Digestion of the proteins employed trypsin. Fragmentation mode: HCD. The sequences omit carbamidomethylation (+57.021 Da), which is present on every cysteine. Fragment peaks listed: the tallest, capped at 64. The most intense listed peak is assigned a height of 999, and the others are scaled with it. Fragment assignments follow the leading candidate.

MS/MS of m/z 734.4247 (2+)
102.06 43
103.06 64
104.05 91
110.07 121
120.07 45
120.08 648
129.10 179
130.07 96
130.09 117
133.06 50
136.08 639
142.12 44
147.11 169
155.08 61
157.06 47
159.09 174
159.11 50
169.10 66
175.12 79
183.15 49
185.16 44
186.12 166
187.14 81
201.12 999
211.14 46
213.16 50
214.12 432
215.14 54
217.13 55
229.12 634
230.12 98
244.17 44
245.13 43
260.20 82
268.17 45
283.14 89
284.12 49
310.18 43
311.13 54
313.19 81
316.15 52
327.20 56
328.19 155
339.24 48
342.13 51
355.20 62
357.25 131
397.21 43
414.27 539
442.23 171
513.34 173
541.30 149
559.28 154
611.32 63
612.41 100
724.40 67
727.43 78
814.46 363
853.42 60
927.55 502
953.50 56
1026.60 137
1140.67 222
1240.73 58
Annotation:
mz,ion
147.11,y1 +K
260.20,y2 +L
357.25,y3 +P
414.27,y4 +G
513.34,y5 +V
612.41,y6 +V
727.43,y7 +D
814.46,y8 +S
927.55,y9 +L
1026.60,y10 +V
1140.67,y11 +N
229.12,b2 +DI
328.19,b3 +V
442.23,b4 +N
541.30,b5 +V
129.10,y1-H2O
130.09,y1-NH3
339.24,y3-H2O
310.18,b3-H2O
724.40,b7-NH3
201.12,a2
155.08,internal GP
183.15,internal PL-CO
185.16,internal IV-CO
186.12,internal VN-CO
211.14,internal PL
213.16,internal IV
214.12,internal VN
268.17,internal GPL
313.19,internal VNV
316.15,internal LSD
327.20,internal IVN
First choice: DIVNVLSDVVGPLK (99%)
Modified residues: none | Monoisotopic mass: 1466.8344 Da | Error: +0.3 ppm | Explained intensity: 65% | Order not fixed by the main ion series: D1-I2